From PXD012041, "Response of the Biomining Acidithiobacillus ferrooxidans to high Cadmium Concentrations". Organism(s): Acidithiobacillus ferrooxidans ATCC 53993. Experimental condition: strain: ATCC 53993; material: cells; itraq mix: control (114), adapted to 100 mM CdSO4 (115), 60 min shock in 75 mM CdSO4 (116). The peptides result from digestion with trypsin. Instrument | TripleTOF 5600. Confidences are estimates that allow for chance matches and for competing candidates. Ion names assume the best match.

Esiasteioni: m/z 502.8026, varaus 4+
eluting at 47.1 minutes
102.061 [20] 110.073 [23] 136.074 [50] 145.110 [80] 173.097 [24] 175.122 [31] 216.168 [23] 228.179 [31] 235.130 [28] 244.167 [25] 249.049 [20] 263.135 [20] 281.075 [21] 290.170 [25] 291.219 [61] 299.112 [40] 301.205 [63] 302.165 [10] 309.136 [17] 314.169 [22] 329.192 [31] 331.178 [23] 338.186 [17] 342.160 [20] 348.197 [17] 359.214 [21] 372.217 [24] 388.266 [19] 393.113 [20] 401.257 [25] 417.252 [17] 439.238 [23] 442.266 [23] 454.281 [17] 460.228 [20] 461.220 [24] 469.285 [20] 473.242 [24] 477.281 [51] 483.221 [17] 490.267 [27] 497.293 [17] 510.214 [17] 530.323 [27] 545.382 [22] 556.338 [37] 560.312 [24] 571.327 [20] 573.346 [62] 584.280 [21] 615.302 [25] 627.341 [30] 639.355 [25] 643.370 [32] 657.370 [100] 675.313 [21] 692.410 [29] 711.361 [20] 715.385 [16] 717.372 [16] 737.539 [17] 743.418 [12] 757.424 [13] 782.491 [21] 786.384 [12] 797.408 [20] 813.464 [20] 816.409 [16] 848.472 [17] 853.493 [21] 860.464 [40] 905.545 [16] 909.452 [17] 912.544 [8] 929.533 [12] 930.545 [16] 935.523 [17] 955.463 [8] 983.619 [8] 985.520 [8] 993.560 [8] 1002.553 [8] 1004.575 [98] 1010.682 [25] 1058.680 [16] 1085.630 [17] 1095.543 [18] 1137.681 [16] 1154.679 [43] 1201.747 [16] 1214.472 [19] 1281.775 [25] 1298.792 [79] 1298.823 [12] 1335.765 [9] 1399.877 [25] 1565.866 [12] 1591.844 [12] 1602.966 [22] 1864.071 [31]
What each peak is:
175.12	y1
560.31	y5
657.37	y6
329.19	y6(2+)
1201.75	y8
401.26	y8(3+)
1298.82	y9
1399.88	y10
639.36	y6-H2O
912.54	y7-NH3
1281.78	y9-NH3
136.07	immonium Y
145.11	whole tag
Best candidate: [iTRAQ4plex]-VYTTTPK[iTRAQ4plex]K[iTRAQ4plex]PNSALR
Reliability: 90%
Other candidates: none close
Mods: an iTRAQ 4-plex tag on the N-terminus, an iTRAQ 4-plex tag on K7 and an iTRAQ 4-plex tag on K8 | Calculated monoisotopic mass: 2007.1842 Da | Error: -1.5 ppm | Matched intensity: 18% | Bond coverage: 6 of 13 | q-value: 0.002 | Taxon: Acidithiobacillus ferrooxidans | Precursor neutral mass: 2007.181 Da